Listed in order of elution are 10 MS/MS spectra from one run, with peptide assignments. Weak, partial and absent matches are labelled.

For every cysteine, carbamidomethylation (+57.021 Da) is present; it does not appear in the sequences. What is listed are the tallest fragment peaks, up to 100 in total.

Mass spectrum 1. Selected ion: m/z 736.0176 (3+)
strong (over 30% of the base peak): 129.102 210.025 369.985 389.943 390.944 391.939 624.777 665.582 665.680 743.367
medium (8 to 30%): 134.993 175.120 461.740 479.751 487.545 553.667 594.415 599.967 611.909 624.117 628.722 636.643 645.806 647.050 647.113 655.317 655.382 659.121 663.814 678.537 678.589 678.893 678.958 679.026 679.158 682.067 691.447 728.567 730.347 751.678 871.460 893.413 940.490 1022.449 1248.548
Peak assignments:
- y1+, 175.120
- b8++, 479.751
- y10++, 624.777
- precursor-NH3+++, 730.347
- b6+, 743.367
- b7+, 871.460
- y7+, 893.413
- b8-H2O+, 940.490
- y8+, 1022.449
- y10+, 1248.548
Sequence: ERQESLKSPEEEDQQAFR - 90%

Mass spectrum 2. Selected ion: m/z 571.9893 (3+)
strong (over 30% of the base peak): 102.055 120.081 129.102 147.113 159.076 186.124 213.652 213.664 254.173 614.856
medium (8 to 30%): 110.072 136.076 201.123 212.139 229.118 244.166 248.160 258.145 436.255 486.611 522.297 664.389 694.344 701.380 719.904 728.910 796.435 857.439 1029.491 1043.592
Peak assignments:
- immonium E, 102.055
- immonium H, 110.072
- immonium F, 120.081
- y1-H2O+, 129.102
- y1+, 147.113
- b2+, 159.076
- internal GK, 186.124
- internal TV, 201.123
- internal VE, 229.118
- y2+, 248.160
- b3+, 258.145
- y9++, 522.297
- y11++, 614.856
- y12++, 664.389
- y13-H2O++, 719.904
- y13++, 728.910
- y9+, 1043.592
Sequence: TGVEVGKPTHFTVLTK - 90%

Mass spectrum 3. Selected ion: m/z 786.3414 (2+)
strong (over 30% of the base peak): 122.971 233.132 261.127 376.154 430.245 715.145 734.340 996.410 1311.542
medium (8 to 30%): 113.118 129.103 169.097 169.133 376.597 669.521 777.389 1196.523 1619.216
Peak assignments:
- y1-H2O+, 129.103
- a2+, 233.132
- b2+, 261.127
- b3+, 376.154
- y8+, 996.410
- y10+, 1196.523
- y11+, 1311.542
Sequence: M[+15.9949]LDSLSCECEALK - 90%

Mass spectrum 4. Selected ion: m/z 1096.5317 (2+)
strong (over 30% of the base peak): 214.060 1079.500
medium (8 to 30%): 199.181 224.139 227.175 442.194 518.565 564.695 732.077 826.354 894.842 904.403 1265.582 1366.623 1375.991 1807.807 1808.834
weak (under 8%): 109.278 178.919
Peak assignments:
- a2+, 199.181
- b2+, 227.175
- internal PSQE, 442.194
- y7+, 826.354
- y16++, 904.403
- y10+, 1079.500
- y11+, 1265.582
- y12+, 1366.623
- y16+, 1807.807
Sequence: LLGTPSQETWPGVSSNDEFK - 90%

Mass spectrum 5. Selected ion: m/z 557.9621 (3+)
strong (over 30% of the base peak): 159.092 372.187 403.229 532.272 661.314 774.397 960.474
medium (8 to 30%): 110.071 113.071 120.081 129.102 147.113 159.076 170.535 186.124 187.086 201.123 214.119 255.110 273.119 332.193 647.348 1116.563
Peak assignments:
- y1-H2O+, 129.102
- y1+, 147.113
- b2+, 159.076
- immonium W, 159.092
- internal NV-CO, 186.124
- internal NV, 214.119
- b3-H2O+, 255.110
- b3+, 273.119
- y3+, 332.193
- b4+, 372.187
- y4+, 403.229
- y5+, 532.272
- y6+, 661.314
- y7+, 774.397
- y8+, 960.474
- y10+, 1116.563
Sequence: GTNVIAGVWLEEAGQK - 99%

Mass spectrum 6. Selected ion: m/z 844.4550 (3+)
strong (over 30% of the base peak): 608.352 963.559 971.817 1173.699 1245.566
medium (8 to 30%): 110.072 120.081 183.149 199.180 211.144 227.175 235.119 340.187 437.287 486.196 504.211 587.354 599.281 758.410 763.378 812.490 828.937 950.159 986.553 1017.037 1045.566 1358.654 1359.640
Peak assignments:
- immonium H, 110.072
- immonium F, 120.081
- internal IP-CO, 183.149
- internal LI-CO, 199.180
- internal IP, 211.144
- internal LI, 227.175
- internal PH, 235.119
- internal PIE, 340.187
- b5-H2O+, 486.196
- b5+, 504.211
- y10++, 587.354
- b6-H2O+, 599.281
- y5+, 608.352
- y8+, 963.559
- y10+, 1173.699
- b12+, 1245.566
- b13+, 1358.654
Sequence: [-17.0265]-QGSFTIDKPSSNIPIELIPHINK - 60%

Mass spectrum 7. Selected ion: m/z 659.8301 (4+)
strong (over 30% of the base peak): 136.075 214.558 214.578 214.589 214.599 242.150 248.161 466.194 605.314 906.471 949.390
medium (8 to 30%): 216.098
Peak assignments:
- b2+, 216.098
- y2+, 248.161
- y5+, 605.314
- y8+, 906.471
- b9+, 949.390
Sequence: SQVM[+15.9949]DEATALQLQEGLTSIEEVTK - 60%

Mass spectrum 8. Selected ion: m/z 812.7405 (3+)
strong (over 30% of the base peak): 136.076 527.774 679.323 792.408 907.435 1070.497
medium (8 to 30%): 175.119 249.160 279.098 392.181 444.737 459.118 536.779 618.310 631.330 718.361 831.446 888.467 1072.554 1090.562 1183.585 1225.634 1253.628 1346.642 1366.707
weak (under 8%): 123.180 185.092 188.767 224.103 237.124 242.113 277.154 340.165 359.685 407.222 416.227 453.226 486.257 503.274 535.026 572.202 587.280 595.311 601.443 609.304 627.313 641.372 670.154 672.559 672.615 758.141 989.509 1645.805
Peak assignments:
- immonium Y, 136.076
- y1+, 175.119
- internal YI-CO, 249.160
- internal YI, 277.154
- internal YD, 279.098
- y5++, 340.165
- b6++, 359.685
- internal IYD, 392.181
- b7-H2O++, 407.222
- b7++, 416.227
- b8++, 444.737
- y3+, 453.226
- b9-H2O++, 486.257
- b4+, 503.274
- b10-H2O++, 536.779
- b11-H2O++, 618.310
- b11++, 627.313
- b5+, 631.330
- y5+, 679.323
- b6+, 718.361
- y6+, 792.408
- b7+, 831.446
- b8+, 888.467
- y7+, 907.435
- b9+, 989.509
- y8+, 1070.497
- b10-H2O+, 1072.554
- b10+, 1090.562
- y9+, 1183.585
- a11+, 1225.634
- b11+, 1253.628
- y10+, 1346.642
- b12+, 1366.707
Sequence: RFQAQSLGTTYIYDIPEMFR - 99%

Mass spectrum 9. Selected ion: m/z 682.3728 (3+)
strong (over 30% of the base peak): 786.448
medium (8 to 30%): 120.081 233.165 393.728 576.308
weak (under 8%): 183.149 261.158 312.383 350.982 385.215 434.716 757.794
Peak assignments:
- immonium F, 120.081
- a2+, 233.165
- b2+, 261.158
- y7-NH3++, 385.215
- y7++, 393.728
- y5+, 576.308
- y7+, 786.448
Sequence: LFQENSLLNSLPLNSLSR - 60%

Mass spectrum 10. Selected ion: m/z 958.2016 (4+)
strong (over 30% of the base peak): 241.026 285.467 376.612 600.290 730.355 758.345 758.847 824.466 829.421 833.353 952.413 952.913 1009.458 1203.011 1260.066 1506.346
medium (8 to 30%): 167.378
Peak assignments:
- b11++, 600.290
- b6+, 730.355
- y13++, 758.345
- b7+, 829.421
- y7+, 833.353
- y16++, 952.413
- y16++ 13C, 952.913
Sequence: IM[+15.9949]RPTDVPDTGLLCDLLWSDPDKDVQGWGENDR - 60%

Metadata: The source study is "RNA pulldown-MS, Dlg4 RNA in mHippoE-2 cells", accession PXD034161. Sample species: Mus musculus. The study seeks RNA-binding proteins that prefer m6A-modified RNA, using a biotinylated RNA bait from a known m6A site in the Dlg4 (PSD-95) mRNA 3'-UTR. Lysates of a mouse hippocampal cell line were pulled down with m6A-RNA, unmodified A-RNA or no RNA, and the eluates were compared by proteomics. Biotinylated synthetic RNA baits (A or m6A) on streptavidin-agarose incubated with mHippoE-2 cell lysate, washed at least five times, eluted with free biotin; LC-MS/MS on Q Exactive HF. Sample details: strain: mHippoE-2; material: hippocampal cell line lysate; extract: RNA pulldown, streptavidin-agarose, biotin elution. The digestion used trypsin. Measurements were performed with Q Exactive HF as the instrument.